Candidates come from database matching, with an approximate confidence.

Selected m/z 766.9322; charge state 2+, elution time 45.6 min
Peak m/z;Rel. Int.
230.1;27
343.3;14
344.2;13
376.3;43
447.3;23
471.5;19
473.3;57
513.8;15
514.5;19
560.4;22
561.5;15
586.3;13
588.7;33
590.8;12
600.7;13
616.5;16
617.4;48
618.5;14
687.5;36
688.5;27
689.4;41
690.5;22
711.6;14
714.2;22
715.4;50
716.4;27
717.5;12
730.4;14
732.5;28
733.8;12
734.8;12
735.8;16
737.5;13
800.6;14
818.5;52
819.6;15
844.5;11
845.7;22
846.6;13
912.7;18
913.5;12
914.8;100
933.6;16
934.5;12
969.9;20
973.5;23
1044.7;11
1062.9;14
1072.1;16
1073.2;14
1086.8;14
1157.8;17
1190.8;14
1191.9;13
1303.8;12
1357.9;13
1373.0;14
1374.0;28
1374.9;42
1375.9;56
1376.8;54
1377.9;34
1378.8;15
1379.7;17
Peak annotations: 343.3 b(1) | 376.3 y(1) | 447.3 y(2) | 471.5 b(2) | 560.4 y(3) | 689.4 y(4) | 690.5 y(4) M+1 | 715.4 b(4) | 716.4 b(4) M+1 | 818.5 y(5) | 819.6 y(5) M+1 | 844.5 b(5) | 933.6 y(6) | 934.5 y(6) M+1 | 973.5 b(6) | 1157.8 b(8)
Best hit: [TMT6plex]-LQEDEELAK[TMT6plex] - firm, 99%
Precursor error: -0.1 ppm
Backbone bonds with an ion: 8 of 8
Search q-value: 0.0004
Protein's organism: Pelagomonas calceolata
Measured neutral mass: 1531.850 Da

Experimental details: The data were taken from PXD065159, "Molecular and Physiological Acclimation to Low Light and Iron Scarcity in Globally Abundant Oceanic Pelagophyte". Organism: Pelagomonas calceolata. Sample conditions: strain: CCMP1756; material: cells; medium: Aquil synthetic seawater; mixed conditions: iron replete, deplete and resupply at high and low light, day and night, plus pooled reference; fraction: 9. Digestion was done with trypsin. Recorded with CID fragmentation (instrument: LTQ Orbitrap Velos). Low-resolution MS/MS; allow 0.5 m/z on fragment masses.